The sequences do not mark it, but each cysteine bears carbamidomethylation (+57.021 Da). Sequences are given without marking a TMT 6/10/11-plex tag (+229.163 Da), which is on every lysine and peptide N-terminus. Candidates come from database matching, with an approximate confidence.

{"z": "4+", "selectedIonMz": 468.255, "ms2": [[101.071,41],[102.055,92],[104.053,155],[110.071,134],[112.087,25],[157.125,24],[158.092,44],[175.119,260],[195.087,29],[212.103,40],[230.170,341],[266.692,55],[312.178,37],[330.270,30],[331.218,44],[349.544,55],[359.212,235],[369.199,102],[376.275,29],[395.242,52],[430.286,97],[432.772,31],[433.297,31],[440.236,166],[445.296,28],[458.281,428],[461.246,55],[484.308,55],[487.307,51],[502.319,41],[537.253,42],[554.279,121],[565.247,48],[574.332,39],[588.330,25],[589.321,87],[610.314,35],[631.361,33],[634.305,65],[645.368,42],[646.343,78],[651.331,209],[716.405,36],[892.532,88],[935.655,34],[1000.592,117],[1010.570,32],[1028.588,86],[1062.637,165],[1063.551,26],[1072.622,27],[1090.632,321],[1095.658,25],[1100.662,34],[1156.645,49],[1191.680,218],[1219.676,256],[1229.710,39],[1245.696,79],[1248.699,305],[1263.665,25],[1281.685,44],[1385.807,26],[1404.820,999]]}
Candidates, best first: {"EVMGSKEPNAGHR": "confident"}
Modified residues: only the fixed ones | Explained intensity: 61% | Cleavages seen: 11 of 12 | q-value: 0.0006 | Protein: NAD-dependent protein deacylase sirtuin-5, mitochondrial (SIRT5, Q9NXA8) | Location: 107-119 | Species: Homo sapiens | Measured neutral mass: 1868.991 Da
What each peak is:
imm(E): 102.055
imm(M): 104.053
imm(H): 110.071
imm(R-NH3): 112.087
y1-NH3: 158.092
y1: 175.119
internal-GH: 195.087
internal-PN: 212.103
whole tag: 230.170
y2: 312.178
a1: 331.218
b1: 359.212
y3: 369.199
a2: 430.286
y4: 440.236
internal-SK: 445.296
b2: 458.281
internal-GSK-H2O: 484.308
internal-KE: 487.307
internal-GSK: 502.319
y5-NH3: 537.253
y5: 554.279
b3: 589.321
internal-GSKE: 631.361
y6-NH3: 634.305
b4: 646.343
y6: 651.331
a6: 1062.637
b6-H2O: 1072.622
b6: 1090.632
a7: 1191.680
b7: 1219.676
y10-H2O: 1263.665
y10: 1281.685

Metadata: Biological source: Homo sapiens. Conditions of this sample: material: esophageal biopsy; multiplexed: Barrett's esophagus, paired adjacent normal and non-Barrett's control biopsies. Protein cleavage by trypsin. Mass spectrometer used: Q Exactive HF-X. Peaks come from MaxQuant's processed lists, in which most multiply charged fragments are given as 1+.